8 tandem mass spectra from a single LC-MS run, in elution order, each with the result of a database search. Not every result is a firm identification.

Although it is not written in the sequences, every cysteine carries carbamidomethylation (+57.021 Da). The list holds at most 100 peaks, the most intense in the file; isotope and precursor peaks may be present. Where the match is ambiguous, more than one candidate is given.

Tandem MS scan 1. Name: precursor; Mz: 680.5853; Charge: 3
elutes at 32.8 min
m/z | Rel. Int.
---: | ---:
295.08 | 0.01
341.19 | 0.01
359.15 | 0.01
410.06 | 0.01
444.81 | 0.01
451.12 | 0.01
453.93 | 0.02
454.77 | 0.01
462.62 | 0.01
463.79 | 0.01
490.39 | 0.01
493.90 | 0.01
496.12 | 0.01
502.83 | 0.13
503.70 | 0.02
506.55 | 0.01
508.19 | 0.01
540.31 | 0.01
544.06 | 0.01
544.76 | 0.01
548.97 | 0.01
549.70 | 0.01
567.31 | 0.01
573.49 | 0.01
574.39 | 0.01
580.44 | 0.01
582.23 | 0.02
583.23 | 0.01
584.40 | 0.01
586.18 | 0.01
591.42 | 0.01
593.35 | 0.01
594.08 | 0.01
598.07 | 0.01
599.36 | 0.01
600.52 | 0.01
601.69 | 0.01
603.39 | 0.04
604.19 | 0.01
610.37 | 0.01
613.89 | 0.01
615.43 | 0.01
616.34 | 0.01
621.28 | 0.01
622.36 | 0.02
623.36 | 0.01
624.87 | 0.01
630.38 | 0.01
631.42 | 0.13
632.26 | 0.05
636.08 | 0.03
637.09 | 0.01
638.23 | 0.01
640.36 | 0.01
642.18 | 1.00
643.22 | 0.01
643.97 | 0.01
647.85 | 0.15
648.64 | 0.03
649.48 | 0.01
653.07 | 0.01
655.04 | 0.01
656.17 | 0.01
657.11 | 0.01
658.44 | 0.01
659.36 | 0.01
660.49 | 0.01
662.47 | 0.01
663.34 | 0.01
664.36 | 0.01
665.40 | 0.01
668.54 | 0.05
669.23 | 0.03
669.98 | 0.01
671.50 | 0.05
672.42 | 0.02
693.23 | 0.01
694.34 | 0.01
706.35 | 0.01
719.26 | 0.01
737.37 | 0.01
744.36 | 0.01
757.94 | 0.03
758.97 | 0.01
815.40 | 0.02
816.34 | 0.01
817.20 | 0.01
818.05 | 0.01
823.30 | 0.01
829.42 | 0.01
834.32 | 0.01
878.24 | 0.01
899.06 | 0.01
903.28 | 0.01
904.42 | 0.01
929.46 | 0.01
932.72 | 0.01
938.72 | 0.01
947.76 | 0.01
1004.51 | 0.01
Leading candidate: EGGS[+79.9663]DGDHPEREGGEGCSK [90%]
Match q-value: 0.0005
Protein: 17S U2 SnRNP complex component HTATSF1 (Htatsf1, Q8BGC0)
Interpreted peaks: y11++ (603.39), parent-H3PO4+++ (647.85), y14++ (757.94)

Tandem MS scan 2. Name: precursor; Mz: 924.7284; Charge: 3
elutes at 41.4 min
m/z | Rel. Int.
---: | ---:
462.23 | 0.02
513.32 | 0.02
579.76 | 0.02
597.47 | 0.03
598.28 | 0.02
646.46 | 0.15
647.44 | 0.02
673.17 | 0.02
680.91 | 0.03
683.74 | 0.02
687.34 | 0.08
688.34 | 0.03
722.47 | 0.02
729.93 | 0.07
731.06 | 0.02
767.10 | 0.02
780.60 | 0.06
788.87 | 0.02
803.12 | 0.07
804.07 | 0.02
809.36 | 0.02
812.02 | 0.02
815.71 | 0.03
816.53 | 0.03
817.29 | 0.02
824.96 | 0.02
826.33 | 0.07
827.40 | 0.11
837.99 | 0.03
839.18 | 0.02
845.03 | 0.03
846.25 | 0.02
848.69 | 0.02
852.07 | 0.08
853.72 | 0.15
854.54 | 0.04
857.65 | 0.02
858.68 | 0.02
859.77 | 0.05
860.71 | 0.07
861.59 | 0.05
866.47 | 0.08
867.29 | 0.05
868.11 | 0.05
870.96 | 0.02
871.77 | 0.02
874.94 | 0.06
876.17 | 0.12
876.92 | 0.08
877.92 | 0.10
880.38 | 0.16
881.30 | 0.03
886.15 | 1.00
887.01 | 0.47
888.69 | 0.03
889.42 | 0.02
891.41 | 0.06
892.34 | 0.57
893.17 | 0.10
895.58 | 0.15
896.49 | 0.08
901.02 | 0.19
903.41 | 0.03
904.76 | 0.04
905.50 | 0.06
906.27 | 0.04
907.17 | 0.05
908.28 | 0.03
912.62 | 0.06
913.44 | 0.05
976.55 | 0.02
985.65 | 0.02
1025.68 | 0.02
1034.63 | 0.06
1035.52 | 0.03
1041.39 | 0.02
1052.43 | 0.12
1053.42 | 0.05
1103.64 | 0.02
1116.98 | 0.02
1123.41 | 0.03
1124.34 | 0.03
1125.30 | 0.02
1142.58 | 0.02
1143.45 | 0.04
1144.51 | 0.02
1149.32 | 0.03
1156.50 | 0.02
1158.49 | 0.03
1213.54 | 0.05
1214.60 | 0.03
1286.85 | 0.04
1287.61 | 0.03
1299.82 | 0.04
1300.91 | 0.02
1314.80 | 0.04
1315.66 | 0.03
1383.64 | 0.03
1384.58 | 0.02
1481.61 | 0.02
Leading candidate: AKPAAQSEEETATS[+79.9663]PAAS[+79.9663]PTPQSAER [60%]; else AKPAAQSEEETATS[+79.9663]PAASPT[+79.9663]PQSAER [35%]
Protein: Eukaryotic translation initiation factor 3 subunit B (Eif3b, Q8JZQ9)
Interpreted peaks (best match): y12++ (646.46), y13-H3PO4++ (680.91), y6 (687.34), y6 13C (688.34), y13++ (729.93), b17-H3PO4++ (812.02), y16++ (866.47), parent-H3PO4+++ (892.34), y25+++ (901.02), b10 (1041.39), y9 (1052.43), y9 13C (1053.42), y10 (1123.41), b11 (1142.58), b12 (1213.54), b12 13C (1214.60), b14-H3PO4 (1383.64), b14-H3PO4 13C (1384.58), b14 (1481.61)

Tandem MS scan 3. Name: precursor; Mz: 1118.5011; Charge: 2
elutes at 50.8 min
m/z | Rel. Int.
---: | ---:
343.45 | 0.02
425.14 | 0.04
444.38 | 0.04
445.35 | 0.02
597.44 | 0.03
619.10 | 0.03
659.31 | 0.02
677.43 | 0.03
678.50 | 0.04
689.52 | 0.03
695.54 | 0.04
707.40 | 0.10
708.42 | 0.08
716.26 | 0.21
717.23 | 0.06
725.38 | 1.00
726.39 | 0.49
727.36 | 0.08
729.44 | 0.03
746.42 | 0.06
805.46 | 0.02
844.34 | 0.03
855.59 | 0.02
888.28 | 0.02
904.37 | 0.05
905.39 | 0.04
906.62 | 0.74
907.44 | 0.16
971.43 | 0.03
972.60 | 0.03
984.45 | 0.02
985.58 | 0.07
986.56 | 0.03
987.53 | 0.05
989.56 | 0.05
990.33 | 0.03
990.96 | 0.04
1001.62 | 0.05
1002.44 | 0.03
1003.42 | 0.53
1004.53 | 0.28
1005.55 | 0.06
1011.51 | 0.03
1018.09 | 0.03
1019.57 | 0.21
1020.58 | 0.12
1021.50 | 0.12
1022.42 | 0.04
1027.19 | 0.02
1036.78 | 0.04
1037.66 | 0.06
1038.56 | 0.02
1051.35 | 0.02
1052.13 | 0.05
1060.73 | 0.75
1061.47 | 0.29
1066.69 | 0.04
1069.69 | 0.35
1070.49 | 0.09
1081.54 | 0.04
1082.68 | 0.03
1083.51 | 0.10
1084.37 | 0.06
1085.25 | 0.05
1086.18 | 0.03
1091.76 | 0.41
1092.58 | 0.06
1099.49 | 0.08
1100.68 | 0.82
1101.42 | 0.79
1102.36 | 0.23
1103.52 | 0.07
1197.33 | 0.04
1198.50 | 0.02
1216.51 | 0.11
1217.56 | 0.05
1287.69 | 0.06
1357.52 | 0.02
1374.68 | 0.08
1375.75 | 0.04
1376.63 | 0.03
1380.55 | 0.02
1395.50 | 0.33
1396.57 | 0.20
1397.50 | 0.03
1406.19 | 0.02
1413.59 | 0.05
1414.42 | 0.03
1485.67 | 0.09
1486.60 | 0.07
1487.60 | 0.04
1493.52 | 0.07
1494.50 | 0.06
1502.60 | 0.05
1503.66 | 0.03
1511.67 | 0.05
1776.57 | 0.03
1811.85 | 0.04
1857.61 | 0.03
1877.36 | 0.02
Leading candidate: EKS[+79.9663]PPDQSAVPNT[+79.9663]PPSTPVK [98%]
Protein: Alpha-adducin (Add1, Q9QYC0)
Interpreted peaks: y3 (343.45), b3 (425.14), y4 (444.38), y7-H2O or b13-H3PO4++ (707.40), b6-H2O (716.26), y7 (725.38), y7 13C (726.39), b7-H2O (844.34), y8 or y17++ (906.62), b9-NH3 (1003.42), b9-NH3 13C (1004.53), y10-H3PO4 (1019.57), parent-H3PO4++ (1069.69), y10-H2O (1099.49), b10-H2O (1101.42), b10-H2O 13C (1102.36), b11 or y11 (1216.51), y12 (1287.69), y13 (1374.68), y13 13C (1375.75), b13-H3PO4 (1413.59), b13-H3PO4 13C (1414.42), y14-NH3 (1485.67), y14-NH3 13C (1486.60), b13-H2O (1493.52), b13 (1511.67), y17 (1811.85)

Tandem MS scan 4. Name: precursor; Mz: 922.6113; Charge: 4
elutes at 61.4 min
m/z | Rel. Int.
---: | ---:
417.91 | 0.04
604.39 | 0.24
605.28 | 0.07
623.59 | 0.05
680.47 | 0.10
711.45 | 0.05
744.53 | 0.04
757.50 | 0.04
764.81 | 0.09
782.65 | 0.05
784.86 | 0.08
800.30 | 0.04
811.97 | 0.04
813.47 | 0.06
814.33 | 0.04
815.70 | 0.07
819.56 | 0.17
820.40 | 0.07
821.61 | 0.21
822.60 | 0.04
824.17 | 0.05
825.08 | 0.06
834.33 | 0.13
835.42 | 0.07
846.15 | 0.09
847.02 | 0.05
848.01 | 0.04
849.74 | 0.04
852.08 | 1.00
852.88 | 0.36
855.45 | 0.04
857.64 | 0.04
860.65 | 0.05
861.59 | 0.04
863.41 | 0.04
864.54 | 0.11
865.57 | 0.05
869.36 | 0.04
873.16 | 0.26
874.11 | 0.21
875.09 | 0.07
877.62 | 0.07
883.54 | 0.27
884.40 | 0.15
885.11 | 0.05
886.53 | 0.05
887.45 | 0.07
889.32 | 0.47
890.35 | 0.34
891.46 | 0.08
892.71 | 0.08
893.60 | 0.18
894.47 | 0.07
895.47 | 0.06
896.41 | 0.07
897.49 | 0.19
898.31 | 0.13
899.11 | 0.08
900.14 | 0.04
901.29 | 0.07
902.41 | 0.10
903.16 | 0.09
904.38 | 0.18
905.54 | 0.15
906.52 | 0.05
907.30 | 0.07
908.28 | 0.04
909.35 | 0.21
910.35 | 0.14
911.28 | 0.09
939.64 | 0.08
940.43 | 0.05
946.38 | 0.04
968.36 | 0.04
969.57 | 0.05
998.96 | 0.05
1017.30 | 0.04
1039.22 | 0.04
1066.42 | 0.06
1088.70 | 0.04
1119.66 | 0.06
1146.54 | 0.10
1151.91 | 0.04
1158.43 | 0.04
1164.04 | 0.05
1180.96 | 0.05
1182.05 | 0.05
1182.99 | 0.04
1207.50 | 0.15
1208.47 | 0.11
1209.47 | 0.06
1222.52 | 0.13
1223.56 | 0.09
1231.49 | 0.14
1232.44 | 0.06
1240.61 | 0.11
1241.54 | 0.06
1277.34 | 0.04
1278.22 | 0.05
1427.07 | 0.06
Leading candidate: no confident match

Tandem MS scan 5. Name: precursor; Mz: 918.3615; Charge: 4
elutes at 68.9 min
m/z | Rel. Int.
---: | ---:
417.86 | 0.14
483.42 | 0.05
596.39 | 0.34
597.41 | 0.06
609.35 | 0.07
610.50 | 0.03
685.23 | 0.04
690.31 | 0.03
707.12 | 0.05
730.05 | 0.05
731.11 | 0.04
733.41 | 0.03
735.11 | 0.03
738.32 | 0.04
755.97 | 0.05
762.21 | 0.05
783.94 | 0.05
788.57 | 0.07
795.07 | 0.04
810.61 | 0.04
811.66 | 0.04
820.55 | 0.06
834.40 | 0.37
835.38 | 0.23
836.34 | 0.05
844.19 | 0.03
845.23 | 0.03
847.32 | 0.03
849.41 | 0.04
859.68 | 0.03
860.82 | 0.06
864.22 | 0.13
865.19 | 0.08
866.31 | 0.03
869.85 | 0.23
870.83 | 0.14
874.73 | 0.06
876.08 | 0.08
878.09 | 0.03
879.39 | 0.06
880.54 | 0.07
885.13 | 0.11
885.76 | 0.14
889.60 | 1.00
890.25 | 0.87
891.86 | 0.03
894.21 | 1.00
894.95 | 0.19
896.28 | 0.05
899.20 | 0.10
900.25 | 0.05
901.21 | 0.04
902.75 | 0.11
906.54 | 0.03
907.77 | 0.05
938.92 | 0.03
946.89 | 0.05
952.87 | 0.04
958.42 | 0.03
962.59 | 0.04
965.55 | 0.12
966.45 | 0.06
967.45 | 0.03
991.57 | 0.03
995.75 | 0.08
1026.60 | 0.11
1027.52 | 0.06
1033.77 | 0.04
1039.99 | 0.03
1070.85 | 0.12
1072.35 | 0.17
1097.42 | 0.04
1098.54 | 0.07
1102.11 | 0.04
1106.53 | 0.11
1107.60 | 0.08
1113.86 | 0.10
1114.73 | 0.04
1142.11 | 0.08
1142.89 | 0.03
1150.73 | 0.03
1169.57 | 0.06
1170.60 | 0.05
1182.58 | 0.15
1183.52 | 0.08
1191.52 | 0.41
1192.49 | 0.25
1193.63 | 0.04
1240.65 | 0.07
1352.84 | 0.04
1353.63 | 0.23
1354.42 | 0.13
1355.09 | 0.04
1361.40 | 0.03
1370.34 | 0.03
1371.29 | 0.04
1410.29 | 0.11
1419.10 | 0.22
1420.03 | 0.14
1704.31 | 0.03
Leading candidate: GPSS[+79.9663]QEDESGGLEDS[+79.9663]PDRGACSTPEMPQFESVK [20%]; else GPS[+79.9663]SQEDESGGLEDS[+79.9663]PDRGACSTPEMPQFESVK [20%]; else GPSSQEDESGGLEDS[+79.9663]PDRGACST[+79.9663]PEMPQFESVK [10%]; else GPSS[+79.9663]QEDESGGLEDSPDRGACST[+79.9663]PEMPQFESVK [5%]
Interpreted peaks (best match): y7++ (417.86), y10++ (596.39), y5 (609.35), y5 13C (610.50), y7 (834.40), y7 13C (835.38), parent-H3PO4++++ (894.21), b9-H3PO4 (899.20), b9-H3PO4 13C (900.25), y8 (965.55), y8 13C (966.45), b21-H3PO4++ (1097.42), y19++ (1102.11), y10 (1191.52), y10 13C (1192.49), b25++ or b13 (1353.63), b26-H2O++ (1410.29), b26++ (1419.10)

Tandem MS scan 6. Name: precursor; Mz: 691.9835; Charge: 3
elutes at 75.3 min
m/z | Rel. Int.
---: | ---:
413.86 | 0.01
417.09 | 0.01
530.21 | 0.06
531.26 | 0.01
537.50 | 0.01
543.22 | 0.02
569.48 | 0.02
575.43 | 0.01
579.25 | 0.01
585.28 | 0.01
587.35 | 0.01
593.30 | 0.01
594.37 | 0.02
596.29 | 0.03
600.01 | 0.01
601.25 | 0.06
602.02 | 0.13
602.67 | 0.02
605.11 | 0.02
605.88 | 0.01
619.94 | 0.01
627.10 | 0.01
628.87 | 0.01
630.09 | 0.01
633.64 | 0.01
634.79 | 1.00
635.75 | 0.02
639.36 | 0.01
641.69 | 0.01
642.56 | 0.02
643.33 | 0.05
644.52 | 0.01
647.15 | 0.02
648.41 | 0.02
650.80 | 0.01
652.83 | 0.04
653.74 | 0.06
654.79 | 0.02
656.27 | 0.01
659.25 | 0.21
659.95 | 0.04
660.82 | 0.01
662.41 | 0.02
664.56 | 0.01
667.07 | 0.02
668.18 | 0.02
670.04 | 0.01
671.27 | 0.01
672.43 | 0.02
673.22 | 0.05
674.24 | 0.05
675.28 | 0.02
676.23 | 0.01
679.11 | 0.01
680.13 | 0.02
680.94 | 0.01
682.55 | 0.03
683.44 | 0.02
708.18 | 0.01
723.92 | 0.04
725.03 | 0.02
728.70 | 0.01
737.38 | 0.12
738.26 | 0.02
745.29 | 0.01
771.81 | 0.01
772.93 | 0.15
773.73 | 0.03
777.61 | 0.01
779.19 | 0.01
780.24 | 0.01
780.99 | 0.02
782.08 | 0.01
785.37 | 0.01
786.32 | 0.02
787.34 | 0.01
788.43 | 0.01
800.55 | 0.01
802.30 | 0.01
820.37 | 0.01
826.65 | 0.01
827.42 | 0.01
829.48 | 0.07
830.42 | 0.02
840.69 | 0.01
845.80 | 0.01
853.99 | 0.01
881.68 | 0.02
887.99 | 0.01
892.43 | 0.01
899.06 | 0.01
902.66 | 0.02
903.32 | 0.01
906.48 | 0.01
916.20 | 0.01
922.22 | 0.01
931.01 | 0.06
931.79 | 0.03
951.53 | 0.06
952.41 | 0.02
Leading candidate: GDPFLAS[+79.9663]PTS[+79.9663]DREIIAPK [55%]; else GDPFLAS[+79.9663]PT[+79.9663]SDREIIAPK [40%]
Protein: Voltage-gated inwardly rectifying potassium channel KCNH2 (Kcnh2, O35219)
Interpreted peaks (best match): b5 (530.21), b5 13C (531.26), b6 (601.25), y16+++ (634.79), parent-H3PO4+++ (659.25), y13-H3PO4++ (723.92), y12++ (737.38), y13++ (772.93), y14++ (829.48), y16++ (951.53)

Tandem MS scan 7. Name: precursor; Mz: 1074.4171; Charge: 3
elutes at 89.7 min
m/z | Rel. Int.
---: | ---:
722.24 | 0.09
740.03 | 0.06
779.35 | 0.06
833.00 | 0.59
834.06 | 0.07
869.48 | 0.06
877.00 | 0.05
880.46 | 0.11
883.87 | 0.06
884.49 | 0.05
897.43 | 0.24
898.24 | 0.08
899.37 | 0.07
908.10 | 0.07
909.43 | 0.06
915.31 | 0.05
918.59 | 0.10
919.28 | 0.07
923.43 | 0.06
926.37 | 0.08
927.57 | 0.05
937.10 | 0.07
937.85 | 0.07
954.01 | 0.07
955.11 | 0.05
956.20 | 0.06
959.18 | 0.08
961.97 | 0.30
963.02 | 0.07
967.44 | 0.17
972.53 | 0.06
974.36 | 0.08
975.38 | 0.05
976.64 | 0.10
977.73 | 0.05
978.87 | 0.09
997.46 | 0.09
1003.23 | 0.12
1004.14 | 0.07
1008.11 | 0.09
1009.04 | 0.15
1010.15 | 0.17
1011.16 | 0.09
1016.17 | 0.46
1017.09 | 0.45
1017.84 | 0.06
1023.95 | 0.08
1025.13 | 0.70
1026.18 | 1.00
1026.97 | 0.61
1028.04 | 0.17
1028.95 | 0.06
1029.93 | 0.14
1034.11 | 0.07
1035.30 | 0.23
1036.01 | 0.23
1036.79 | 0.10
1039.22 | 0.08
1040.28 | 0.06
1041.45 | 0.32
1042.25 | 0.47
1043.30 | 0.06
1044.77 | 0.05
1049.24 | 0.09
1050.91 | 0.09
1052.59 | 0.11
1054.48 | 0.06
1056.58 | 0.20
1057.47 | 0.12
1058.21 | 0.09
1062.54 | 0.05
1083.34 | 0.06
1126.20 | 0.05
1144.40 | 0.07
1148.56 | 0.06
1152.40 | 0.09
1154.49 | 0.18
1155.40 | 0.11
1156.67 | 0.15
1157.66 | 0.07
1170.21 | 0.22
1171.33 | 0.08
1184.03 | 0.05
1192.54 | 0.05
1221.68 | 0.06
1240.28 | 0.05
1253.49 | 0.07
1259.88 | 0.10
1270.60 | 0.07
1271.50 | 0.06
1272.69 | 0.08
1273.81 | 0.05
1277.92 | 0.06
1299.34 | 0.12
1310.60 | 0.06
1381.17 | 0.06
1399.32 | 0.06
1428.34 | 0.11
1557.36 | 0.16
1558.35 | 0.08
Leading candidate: TSES[+79.9663]S[+79.9663]EEFLEEEPEQGVIDFEDESGDK [25%]; else TS[+79.9663]ESS[+79.9663]EEFLEEEPEQGVIDFEDESGDK [25%]; else TS[+79.9663]ES[+79.9663]SEEFLEEEPEQGVIDFEDESGDK [25%]; else T[+79.9663]SESS[+79.9663]EEFLEEEPEQGVIDFEDESGDK [5%]
Interpreted peaks (best match): y15++ (833.00), y16++ (897.43), y8 (926.37), b8-H3PO4 (959.18), y17++ (961.97), y18++ (1026.18), b8-H2O (1039.22), b8-H2O 13C (1040.28), y9 (1041.45), b9-H2O (1152.40), y10 (1154.49), y10 13C (1155.40), y20++ (1156.67), b9 (1170.21), b9 13C (1171.33), y11 (1253.49), b10 (1299.34), y12 (1310.60), b11 (1428.34), b12 (1557.36), b12 13C (1558.35)

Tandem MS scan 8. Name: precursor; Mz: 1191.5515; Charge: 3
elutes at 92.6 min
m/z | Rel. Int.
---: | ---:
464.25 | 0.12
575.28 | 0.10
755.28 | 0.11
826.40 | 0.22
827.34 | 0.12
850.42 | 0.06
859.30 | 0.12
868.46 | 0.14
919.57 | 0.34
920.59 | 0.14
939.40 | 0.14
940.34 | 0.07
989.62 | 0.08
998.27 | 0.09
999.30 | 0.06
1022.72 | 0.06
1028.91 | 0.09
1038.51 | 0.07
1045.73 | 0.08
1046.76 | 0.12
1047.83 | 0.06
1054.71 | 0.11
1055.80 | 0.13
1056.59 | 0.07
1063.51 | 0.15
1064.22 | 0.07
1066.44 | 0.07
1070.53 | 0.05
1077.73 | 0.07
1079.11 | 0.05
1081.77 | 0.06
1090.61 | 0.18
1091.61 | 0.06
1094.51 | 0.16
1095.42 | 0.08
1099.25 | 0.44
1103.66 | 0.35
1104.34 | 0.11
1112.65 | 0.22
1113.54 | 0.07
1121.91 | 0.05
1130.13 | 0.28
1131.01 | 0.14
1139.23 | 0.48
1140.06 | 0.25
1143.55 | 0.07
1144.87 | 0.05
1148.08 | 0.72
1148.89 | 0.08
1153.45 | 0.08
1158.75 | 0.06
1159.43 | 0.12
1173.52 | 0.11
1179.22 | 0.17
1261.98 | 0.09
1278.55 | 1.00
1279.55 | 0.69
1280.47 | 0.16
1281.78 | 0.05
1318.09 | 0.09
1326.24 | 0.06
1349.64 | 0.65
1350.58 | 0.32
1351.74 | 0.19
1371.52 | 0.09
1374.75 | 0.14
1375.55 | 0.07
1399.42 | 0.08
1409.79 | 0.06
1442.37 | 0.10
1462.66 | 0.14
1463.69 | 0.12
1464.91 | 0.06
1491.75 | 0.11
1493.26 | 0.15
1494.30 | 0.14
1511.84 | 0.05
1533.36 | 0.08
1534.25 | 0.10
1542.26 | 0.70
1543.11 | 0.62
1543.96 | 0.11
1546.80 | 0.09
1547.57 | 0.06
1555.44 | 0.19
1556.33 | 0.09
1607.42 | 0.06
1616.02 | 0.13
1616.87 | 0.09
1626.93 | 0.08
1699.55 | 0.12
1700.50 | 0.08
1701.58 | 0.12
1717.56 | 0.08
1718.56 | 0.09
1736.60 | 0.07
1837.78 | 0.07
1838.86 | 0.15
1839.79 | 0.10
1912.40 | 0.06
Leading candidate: ENVFPGS[+79.9663]TTRTFCGTPDYIAPEIIAYQPYGK [45%]; else ENVFPGSTTRTFCGT[+79.9663]PDYIAPEIIAYQPYGK [30%]; else ENVFPGSTT[+79.9663]RTFCGTPDYIAPEIIAYQPYGK [10%]; else ENVFPGST[+79.9663]TRTFCGTPDYIAPEIIAYQPYGK [10%]
Protein: Protein kinase C gamma type (Prkcg, P63318)
Interpreted peaks (best match): y4 (464.25), y5-NH3 (575.28), y6 (755.28), y7 (826.40), y7 13C (827.34), b15-H2O++ (859.30), b15++ (868.46), y16++ (919.57), y8 (939.40), y8 13C (940.34), y18-H2O++ (989.62), y18++ (998.27), b18++ (1055.80), b19-H3PO4++ (1063.51), b20-H3PO4++ (1099.25), b19-H2O++ (1103.66), b19++ (1112.65), b20-H2O++ (1139.23), b20++ (1148.08), y11 (1278.55), y11 13C (1279.55), y12 (1349.64), y12 13C (1350.58), b12-H2O (1399.42), b25++ (1409.79), b26-H3PO4++ (1442.37), y13 (1462.66), y13 13C (1463.69), y27-H3PO4++ (1493.26), y27-H2O++ (1533.36), y27++ (1542.26), b27++ (1555.44), y28++ (1616.02), b15-H2O (1717.56), b15-H2O 13C (1718.56), y16 (1837.78)

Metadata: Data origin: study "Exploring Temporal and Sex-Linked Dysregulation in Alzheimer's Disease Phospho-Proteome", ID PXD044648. The sample under study is from Mus musculus. Recorded for this sample: material: hippocampus; time: 9 months of age; extract: TiO2-enriched phosphopeptides. The peptides come from proteins digested with trypsin. Instrument = LTQ Orbitrap Elite; fragmentation = CID. Fragments were measured at unit resolution, so match them within 0.5 m/z.